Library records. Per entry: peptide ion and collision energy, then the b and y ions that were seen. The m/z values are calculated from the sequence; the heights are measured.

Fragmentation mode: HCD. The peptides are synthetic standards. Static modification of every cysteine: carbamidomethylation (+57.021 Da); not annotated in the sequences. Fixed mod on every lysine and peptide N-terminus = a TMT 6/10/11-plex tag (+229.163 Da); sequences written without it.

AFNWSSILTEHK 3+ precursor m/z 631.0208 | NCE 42
257.171 = 47 y2^2
301.207 = 26 b1
321.692 = 3 y3^2
372.216 = 8 y4^2
376.276 = 100 y1
428.758 = 3 y5^2
448.276 = 30 b2
513.335 = 74 y2
562.319 = 96 b3
642.377 = 21 y3
743.425 = 36 y4
748.398 = 27 b4
835.430 = 28 b5
856.509 = 17 y5
922.462 = 43 b6
969.593 = 1 y6
1035.546 = 8 b7
1056.625 = 2 y7
1143.657 = 2 y8
1148.630 = 2 b8

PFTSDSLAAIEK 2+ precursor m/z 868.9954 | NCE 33
327.223 = 2 b1
376.276 = 92 y1
474.291 = 34 b2
505.318 = 61 y2
575.339 = 31 b3
618.402 = 35 y3
662.371 = 13 b4
689.440 = 42 y4
760.477 = 46 y5
777.398 = 100 b5
864.430 = 27 b6
873.561 = 14 y6
960.593 = 77 y7
977.514 = 27 b7
1048.551 = 35 b8
1075.620 = 12 y8
1119.588 = 34 b9
1162.652 = 19 y9
1232.672 = 22 b10
1263.699 = 17 y10
1361.715 = 20 b11
1410.768 = 6 y11

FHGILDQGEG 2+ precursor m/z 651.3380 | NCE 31
205.082 = 4 y2
262.103 = 5 y3
377.239 = 9 b1
390.162 = 11 y4
399.247 = 30 b5^2
456.761 = 100 b6^2
505.189 = 6 y5
514.298 = 26 b2
520.790 = 51 b7^2
549.301 = 71 b8^2
571.319 = 34 b3
613.822 = 39 b9^2
618.273 = 4 y6
684.403 = 66 b4
797.487 = 45 b5
912.514 = 51 b6
1040.573 = 8 b7
1097.594 = 6 b8

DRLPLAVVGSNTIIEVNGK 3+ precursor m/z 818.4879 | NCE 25
345.197 = 4 b1
376.276 = 15 y1
433.297 = 24 y2
444.771 = 4 y6^2
497.816 = 11 b7^2
501.313 = 3 y7^2
547.340 = 66 y3
551.837 = 3 y8^2
575.861 = 5 b9^2
614.382 = 2 b3
619.377 = 10 b10^2
646.409 = 38 y4
676.398 = 14 b11^2
726.922 = 54 b12^2
730.420 = 5 y12^2
775.451 = 58 y5
783.464 = 100 b13^2
815.472 = 3 y14^2
840.006 = 72 b14^2
888.535 = 68 y6
895.556 = 3 b6
904.528 = 77 b15^2
954.062 = 59 b16^2
994.625 = 5 b7
1001.619 = 13 y7
1011.083 = 21 b17^2
1039.594 = 6 b18^2
1055.133 = 3 y18^2
1093.693 = 6 b8
1237.747 = 3 b10
1303.742 = 3 y10
1360.763 = 6 y11
1459.832 = 3 y12
1565.921 = 4 b13

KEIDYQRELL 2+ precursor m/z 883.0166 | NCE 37
245.186 = 3 y2
530.330 = 8 y4
554.326 = 8 b5^2
587.428 = 16 b1
618.355 = 11 b6^2
658.388 = 7 y5
696.406 = 14 b7^2
716.471 = 18 b2
760.927 = 19 b8^2
817.469 = 17 b9^2
821.452 = 100 y6
829.555 = 6 b3
936.479 = 10 y7
944.582 = 67 b4
1049.563 = 10 y8
1107.645 = 6 b5
1178.605 = 10 y9
1235.704 = 4 b6

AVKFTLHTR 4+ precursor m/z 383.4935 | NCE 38
175.119 = 33 y1
207.116 = 14 y3^2
263.658 = 2 y4^2
276.167 = 32 y2
301.207 = 26 b1
379.270 = 100 b3^2
400.276 = 13 b2
413.226 = 41 y3
452.805 = 38 b4^2
503.328 = 22 b5^2
526.310 = 11 y4
559.871 = 3 b6^2
566.345 = 2 y7^2
627.357 = 6 y5
774.426 = 2 y6

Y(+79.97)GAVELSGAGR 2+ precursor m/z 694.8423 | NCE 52
175.119 = 75 y1
232.140 = 17 y2
303.178 = 12 y3
360.199 = 22 y4
447.231 = 16 y5
473.200 = 35 b1
530.221 = 47 b2
560.315 = 24 y6
601.258 = 100 b3
689.358 = 4 y7
700.327 = 54 b4
788.426 = 3 y8
829.369 = 39 b5
916.485 = 4 y10

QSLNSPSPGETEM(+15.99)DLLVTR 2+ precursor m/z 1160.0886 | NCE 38
175.119 = 30 y1
276.167 = 11 y2
358.229 = 60 b1
375.235 = 8 y3
445.261 = 62 b2
488.319 = 10 y4
558.345 = 37 b3
601.403 = 100 y5
672.388 = 73 b4
716.430 = 13 y6
759.420 = 55 b5
856.473 = 7 b6
863.466 = 2 y7
943.505 = 40 b7
1093.556 = 4 y9
1097.579 = 5 b9
1226.621 = 11 b10
1327.669 = 5 b11
1376.673 = 2 y12
1456.712 = 3 b12
1560.757 = 3 y14

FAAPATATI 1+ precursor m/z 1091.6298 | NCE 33
377.239 = 25 b1
448.276 = 74 b2
519.313 = 100 b3
573.324 = 13 y6
616.366 = 11 b4
687.403 = 24 b5
788.450 = 24 b6
859.488 = 16 b7
960.535 = 11 b8